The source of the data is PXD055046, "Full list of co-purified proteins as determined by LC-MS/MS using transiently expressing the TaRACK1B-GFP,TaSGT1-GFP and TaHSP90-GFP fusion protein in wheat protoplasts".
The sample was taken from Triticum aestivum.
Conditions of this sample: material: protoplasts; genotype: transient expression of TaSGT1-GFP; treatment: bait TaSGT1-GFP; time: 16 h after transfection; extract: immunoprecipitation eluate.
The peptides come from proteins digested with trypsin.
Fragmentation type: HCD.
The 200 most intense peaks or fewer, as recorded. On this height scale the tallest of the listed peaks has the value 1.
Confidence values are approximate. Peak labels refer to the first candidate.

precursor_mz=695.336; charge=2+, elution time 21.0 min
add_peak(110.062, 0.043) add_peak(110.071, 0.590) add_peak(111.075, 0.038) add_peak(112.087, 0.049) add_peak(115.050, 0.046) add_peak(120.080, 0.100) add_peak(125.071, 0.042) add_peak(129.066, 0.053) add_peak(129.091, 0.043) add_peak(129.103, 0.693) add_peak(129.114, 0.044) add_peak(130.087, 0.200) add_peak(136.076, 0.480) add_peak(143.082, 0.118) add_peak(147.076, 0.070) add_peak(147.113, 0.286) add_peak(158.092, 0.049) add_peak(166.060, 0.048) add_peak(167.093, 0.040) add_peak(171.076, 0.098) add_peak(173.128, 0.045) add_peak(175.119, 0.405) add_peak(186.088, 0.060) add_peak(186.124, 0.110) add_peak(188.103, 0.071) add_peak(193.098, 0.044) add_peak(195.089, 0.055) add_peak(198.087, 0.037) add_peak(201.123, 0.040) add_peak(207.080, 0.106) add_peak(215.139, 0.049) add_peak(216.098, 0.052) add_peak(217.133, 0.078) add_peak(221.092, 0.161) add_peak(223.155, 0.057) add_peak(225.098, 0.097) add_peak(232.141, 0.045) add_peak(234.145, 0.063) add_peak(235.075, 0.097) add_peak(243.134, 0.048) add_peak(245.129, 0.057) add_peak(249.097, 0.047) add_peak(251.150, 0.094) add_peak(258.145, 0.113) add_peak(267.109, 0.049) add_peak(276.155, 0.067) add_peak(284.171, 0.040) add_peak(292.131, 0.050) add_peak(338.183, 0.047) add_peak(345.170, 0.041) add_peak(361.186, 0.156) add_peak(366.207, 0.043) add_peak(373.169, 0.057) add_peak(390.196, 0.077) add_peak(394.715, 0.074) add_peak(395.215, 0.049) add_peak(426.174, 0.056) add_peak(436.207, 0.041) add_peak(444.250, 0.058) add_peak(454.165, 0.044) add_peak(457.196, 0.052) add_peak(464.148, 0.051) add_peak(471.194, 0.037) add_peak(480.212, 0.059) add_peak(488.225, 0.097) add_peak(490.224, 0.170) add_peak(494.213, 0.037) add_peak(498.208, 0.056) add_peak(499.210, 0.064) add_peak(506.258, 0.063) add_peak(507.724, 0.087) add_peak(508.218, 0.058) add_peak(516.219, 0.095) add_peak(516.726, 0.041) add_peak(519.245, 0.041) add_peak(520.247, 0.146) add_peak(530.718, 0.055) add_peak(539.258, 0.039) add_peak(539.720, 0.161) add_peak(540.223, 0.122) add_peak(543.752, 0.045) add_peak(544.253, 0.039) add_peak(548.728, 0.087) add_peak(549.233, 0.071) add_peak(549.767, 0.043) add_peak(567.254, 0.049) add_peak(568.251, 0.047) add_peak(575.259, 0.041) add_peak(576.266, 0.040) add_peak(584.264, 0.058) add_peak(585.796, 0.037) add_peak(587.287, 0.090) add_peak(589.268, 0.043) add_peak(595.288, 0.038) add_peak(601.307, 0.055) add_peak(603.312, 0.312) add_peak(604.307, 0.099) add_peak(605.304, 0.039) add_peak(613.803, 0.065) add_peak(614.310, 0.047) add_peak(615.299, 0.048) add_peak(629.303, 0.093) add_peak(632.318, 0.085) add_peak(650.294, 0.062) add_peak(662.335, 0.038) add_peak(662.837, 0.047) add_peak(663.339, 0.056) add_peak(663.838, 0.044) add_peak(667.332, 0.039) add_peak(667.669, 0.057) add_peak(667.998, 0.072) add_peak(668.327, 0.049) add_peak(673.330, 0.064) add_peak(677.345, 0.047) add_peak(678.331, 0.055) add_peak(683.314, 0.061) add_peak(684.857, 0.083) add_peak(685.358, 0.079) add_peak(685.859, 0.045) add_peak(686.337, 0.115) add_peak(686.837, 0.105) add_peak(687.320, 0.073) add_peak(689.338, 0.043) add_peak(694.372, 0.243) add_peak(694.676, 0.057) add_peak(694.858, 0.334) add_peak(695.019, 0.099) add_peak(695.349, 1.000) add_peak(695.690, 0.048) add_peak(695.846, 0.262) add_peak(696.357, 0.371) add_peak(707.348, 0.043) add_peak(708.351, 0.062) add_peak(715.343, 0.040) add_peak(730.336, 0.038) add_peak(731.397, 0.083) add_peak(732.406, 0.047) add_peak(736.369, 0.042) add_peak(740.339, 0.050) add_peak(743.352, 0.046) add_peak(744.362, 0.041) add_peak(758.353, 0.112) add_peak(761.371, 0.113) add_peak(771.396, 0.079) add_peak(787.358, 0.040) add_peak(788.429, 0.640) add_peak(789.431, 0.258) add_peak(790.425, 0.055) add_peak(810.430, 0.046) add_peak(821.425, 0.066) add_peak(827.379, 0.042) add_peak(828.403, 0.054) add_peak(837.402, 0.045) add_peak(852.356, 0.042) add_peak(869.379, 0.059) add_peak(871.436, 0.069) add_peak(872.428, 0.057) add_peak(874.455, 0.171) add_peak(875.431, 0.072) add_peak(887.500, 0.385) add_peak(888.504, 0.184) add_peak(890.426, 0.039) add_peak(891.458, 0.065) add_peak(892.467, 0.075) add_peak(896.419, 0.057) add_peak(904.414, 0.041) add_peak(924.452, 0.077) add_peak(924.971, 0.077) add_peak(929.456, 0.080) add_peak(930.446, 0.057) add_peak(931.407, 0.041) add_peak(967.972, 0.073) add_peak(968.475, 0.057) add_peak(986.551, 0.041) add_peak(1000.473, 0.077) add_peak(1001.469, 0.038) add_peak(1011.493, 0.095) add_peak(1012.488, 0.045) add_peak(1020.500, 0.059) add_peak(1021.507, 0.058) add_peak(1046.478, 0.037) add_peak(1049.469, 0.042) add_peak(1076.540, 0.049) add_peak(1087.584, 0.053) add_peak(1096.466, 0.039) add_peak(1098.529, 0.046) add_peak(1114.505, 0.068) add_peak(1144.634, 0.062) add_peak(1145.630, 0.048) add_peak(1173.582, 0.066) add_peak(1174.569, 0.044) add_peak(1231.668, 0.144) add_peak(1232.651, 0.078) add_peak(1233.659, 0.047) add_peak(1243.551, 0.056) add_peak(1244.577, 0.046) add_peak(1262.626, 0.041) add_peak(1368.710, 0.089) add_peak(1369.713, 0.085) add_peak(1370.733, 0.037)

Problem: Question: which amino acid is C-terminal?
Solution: K (lysine).

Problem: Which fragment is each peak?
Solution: y1 +K 147.113, y2 +E 276.155, y3 +N 390.196, y4 +E 519.245, y5 +L 632.318, y6 +E 761.371, y7 +L 874.455, y8 +H 1011.493, y8++ 506.258, y9 +S 1098.529, y9++ 549.767, y11++ +GA 613.803, b2 +YG 221.092, b3 +A 292.131, b5 +SH 516.219, b6 +L 629.303, b7 +E 758.353, b8 +L 871.436, b9 +E 1000.473, b10 +N 1114.505, b11 +E 1243.551, y1-H2O 129.103, y1-NH3 130.087, y2-H2O 258.145, y3-NH3 373.169, y5-NH3 615.299, y6-H2O 743.352, b5-H2O 498.208, b7-H2O 740.339, a2 193.098, a5 488.225, a6 601.307, precursor-H2O++ 686.337, GAS-H2O internal 198.087, GAS internal 216.098, SHL internal 338.183, imm. H 110.071, imm. Y 136.076, imm. H iso1 111.075, y11++ iso1 614.310, precursor-H2O++ iso1 686.837, y6-H2O iso1 744.362, b9 iso1 1001.469, y8 iso1 1012.488

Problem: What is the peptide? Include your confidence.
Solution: YGASHLELENEK 99%